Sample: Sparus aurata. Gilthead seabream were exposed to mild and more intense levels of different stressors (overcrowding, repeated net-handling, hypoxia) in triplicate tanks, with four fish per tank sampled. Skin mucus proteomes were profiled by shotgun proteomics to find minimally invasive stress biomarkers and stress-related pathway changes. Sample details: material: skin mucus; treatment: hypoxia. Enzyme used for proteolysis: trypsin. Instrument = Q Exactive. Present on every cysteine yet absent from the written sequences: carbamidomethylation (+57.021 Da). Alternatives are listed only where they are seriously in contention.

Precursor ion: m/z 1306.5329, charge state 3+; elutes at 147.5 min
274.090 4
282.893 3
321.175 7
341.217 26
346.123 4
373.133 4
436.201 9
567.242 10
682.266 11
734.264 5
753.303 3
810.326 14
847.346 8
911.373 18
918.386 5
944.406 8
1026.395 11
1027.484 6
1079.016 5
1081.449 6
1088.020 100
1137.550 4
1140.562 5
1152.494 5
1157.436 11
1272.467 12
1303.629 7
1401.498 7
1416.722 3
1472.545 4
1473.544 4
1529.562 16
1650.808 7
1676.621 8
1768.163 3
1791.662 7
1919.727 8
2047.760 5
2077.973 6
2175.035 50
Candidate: MTEDEQIAYALQMSMQGAGADFGAEDMDTGADMDSSK, probability 99%
Formula: C158H245N41O65S5 | Calculated mass: 3916.5730 Da | Mass error: +1.0 ppm | Explained intensity: 46% | Backbone bonds with an ion: 22 of 36 | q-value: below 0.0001 | Observed mass: 3916.577 Da
Annotation: 321.175 is y3 +SSK, 436.201 is y4 +D, 567.242 is y5 +M, 682.266 is y6 +D, 753.303 is y7 +A, 810.326 is y8 +G, 911.373 is y9 +T, 1026.395 is y10 +D, 1157.436 is y11 +M, 1272.467 is y12 +D, 1401.498 is y13 +E, 1472.545 is y14 +A, 1529.562 is y15 +G, 1676.621 is y16 +F, 1791.662 is y17 +D, 1919.727 is y19 +GA, 2047.760 is y21 +GA, 734.264 is b6, 847.346 is b7 +I, 918.386 is b8 +A, 1081.449 is b9 +Y, 1152.494 is b10 +A, 346.123 is int. TED, 373.133 is int. DEQ, 1473.544 is y14 13C